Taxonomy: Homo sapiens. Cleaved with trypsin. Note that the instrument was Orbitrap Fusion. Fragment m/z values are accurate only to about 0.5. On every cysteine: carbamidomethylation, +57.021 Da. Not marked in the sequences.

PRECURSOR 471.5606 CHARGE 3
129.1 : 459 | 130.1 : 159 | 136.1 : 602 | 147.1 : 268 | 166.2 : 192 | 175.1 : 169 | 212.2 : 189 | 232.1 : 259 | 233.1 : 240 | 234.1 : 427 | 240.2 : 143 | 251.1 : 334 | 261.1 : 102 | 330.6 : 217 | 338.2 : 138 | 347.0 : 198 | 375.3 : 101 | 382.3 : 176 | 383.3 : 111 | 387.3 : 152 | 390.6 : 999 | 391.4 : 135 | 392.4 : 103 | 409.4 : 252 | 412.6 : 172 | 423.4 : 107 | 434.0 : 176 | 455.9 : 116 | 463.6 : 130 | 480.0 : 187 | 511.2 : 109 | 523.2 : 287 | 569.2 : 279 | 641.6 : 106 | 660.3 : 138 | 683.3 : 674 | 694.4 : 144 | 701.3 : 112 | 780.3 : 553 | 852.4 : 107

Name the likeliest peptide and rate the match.
  LHM(ox)LELHCESK, probability 0.99

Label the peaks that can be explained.
129.1	y1-H2O
147.1	y1
234.1	y2
251.1	b2
330.6	y5^2
387.3	y6^2
434.0	y10^3
511.2	b4
523.2	y4
660.3	y5

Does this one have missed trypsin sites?
Zero.